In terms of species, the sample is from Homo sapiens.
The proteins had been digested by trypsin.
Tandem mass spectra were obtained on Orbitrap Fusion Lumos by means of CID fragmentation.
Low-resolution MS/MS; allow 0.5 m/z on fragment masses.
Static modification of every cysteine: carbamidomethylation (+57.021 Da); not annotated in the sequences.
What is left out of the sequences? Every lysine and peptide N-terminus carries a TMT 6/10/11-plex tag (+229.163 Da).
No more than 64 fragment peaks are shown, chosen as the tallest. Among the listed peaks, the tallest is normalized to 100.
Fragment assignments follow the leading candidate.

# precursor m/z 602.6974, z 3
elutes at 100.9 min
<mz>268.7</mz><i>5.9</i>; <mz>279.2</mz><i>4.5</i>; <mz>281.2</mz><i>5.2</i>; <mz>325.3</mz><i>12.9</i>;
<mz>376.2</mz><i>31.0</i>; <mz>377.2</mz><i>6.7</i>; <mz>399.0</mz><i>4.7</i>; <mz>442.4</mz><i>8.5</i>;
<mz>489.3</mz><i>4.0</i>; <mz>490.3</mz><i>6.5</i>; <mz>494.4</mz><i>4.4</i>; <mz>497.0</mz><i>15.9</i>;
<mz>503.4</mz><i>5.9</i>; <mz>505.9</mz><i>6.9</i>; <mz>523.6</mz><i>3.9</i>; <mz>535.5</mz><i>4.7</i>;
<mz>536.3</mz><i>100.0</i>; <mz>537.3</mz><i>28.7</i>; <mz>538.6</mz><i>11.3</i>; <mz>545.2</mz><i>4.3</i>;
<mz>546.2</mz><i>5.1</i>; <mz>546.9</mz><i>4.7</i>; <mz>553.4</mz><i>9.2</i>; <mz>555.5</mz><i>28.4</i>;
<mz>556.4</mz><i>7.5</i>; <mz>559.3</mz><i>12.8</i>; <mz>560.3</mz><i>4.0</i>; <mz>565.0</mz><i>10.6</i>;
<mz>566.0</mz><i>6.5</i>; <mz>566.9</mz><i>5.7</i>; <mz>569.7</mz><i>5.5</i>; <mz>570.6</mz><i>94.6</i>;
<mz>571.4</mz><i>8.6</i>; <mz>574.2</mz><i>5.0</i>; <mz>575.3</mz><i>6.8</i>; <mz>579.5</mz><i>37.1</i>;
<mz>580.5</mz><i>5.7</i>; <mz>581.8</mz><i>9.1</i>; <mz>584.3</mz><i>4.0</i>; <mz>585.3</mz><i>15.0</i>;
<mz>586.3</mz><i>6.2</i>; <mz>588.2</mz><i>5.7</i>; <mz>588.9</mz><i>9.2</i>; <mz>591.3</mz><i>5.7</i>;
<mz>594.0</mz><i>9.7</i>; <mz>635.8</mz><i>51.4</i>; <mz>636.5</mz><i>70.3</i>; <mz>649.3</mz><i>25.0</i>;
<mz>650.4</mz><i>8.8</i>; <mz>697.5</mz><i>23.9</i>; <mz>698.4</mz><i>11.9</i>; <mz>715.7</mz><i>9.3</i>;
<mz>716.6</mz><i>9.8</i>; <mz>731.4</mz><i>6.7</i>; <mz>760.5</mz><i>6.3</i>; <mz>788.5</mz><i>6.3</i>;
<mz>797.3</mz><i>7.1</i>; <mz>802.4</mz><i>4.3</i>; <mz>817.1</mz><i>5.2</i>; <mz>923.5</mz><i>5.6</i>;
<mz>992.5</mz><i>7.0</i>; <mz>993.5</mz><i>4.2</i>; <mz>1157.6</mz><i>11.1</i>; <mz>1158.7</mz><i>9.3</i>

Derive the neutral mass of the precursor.
With 1.00728 as the proton mass, (m/z − 1.00728) × 3 = 1805.070 Da.

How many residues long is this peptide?
Length: 11 residues.

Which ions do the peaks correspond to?
376.2: y1+ +K; 536.3: y2+ +C; 268.7: y2++; 649.3: y3+ +I; 325.3: y3++; 442.4: y5++ +SF; 555.5: y7++ +PE; 584.3: b3+ +LQL; 697.5: b4+ +L; 923.5: b6+ +PE; 505.9: b7++ +S; 1157.6: b8+ +F; 579.5: b8++; 635.8: b9++ +I; 715.7: b10++ +C; 497.0: b7-H2O++; 570.6: b8-H2O++; 377.2: y1+ iso1; 537.3: y2+ iso1; 650.4: y3+ iso1; 698.4: b4+ iso1; 1158.7: b8+ iso1

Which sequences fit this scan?
1) LQLLPESFICK 99%

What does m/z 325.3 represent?
mz=325.3; ion=y3++; description=the last 3 residues (ICK), charge 2+

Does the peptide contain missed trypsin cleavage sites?
No site was missed.

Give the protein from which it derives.
F-box only protein 7 (FBXO7, Q9Y3I1), residues 277 to 287.

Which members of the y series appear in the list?
y1, y2, y3, y5 and y7.